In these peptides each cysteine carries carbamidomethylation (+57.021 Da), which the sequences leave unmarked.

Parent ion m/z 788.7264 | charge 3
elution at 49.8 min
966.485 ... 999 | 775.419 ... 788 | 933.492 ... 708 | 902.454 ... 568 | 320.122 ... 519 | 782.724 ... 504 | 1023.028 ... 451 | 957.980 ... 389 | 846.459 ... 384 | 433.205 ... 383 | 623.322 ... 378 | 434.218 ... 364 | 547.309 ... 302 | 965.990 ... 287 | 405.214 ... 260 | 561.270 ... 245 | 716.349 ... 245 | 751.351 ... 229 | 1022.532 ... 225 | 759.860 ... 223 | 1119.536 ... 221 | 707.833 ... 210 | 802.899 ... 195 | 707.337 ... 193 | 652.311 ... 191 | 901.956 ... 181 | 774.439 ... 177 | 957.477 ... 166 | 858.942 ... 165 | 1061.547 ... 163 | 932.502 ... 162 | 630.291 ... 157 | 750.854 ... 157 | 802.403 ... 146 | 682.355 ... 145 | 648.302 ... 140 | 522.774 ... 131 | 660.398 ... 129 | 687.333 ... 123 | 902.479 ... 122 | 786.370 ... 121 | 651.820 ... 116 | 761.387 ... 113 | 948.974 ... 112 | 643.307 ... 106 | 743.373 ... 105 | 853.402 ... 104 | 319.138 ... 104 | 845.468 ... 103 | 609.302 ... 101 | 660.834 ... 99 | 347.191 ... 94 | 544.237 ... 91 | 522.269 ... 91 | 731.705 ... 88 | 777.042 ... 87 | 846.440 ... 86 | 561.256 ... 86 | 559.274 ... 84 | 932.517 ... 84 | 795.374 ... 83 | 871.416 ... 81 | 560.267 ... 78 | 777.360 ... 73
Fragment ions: no assignments
Best hit: not identified

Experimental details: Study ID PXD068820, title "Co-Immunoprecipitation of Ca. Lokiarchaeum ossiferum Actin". The sample was obtained from Candidatus Lokiarchaeum ossiferum. Conditions of this sample: material: formaldehyde-crosslinked cell lysate; treatment: IgG beads (control); extract: immunoprecipitation, on-bead digest. Digest: trypsin. Data were collected on timsTOF HT.